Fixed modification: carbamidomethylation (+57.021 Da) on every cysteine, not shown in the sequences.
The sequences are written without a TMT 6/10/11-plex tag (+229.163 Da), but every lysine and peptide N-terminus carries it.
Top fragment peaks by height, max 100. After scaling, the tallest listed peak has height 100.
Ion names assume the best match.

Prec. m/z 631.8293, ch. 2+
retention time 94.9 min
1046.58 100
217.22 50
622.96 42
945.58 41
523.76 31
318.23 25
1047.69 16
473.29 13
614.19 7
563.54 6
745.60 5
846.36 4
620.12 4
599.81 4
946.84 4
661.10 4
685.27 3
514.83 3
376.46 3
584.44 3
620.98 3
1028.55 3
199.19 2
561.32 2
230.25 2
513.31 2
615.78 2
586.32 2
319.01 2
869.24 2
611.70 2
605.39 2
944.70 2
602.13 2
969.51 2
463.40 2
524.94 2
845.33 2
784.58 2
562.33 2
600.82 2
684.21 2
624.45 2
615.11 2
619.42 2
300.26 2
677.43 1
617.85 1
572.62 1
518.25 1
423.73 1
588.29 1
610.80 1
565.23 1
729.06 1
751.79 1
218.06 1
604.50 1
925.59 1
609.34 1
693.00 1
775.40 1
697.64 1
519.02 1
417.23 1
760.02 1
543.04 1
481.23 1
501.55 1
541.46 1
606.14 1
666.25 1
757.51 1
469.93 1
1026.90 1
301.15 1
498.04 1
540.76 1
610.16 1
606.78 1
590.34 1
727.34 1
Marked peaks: 217.22 [y2], 318.23 [y3], 945.58 [b7], 1046.58 [b8], 199.19 [y2-H2O], 513.31 [b3-H2O], 1028.55 [b8-H2O], 622.96 [prec-H2O++], 1047.69 [b8 isotope]
Leading candidate: AVMEDAVTPT 99%
PTMs: only the fixed ones
Elemental formula: C51[13C]4H92N11[15N]O19S
Error: +1.1 ppm
Share of listed intensity explained: 61%
Bond coverage: 2 of 9
From protein: Proteasome subunit alpha type (PAPYR_3593, A0ABQ8US79)
Organism: Paratrimastix pyriformis
Stretches of unproven order: A1-V7, P9-T10

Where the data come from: The sample was sourced from Paratrimastix pyriformis. Recorded for this sample: material: cells; tmt channels: differential centrifugation subcellular fractions (LOPIT). Enzymatic digestion was performed using trypsin. These are CID spectra acquired on Orbitrap Fusion. The fragment scans are low resolution (about ±0.5 m/z).